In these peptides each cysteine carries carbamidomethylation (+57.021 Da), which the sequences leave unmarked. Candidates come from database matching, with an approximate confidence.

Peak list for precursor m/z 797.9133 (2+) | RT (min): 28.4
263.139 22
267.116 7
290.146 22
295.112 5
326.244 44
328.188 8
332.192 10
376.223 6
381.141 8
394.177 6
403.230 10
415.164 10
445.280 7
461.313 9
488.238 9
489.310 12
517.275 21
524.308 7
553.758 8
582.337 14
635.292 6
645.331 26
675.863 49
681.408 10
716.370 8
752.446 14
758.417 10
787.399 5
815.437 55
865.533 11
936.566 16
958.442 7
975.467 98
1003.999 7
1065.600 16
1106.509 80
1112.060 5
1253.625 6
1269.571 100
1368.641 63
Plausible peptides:
#1 LIVYMCGLQNIRD (90%)
Mods: only the fixed ones
Elemental formula: C69H115N19O20S2
Calculated monoisotopic mass: 1593.8007 Da
Precursor mass error: +7.1 ppm
Share of listed intensity explained: 75%
Cleavages seen: 10 of 12
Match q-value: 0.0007
Measured neutral mass: 1593.812 Da
Residues the ladder does not order: R12-D13
Ion assignments:
internal VY	263.14
internal YM-CO	267.12
y2	290.15
internal YM	295.11
b3	326.24
internal IVY	376.22
internal VYM	394.18
y3	403.23
a4	461.31
y8++	488.24
b4	489.31
y4	517.28
y9++	553.76
y10++	635.29
y5	645.33
y6	758.42
y7	815.44
y8-NH3	958.44
y8	975.47
y9	1106.51
y10	1269.57
y11	1368.64

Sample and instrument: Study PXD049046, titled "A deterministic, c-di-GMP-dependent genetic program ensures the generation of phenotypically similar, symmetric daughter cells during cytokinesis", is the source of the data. Species: Myxococcus xanthus. Recorded for this sample: material: cells; treatment: biotin 100 µM and cephalexin 35 µg/ml; time: 4 h; medium: 1% CTT liquid medium; extract: streptavidin enrichment of biotinylated proteins, on-bead tryptic digest. The peptides come from proteins digested with trypsin. Acquisition details: instrument Orbitrap Exploris 480, fragmentation HCD.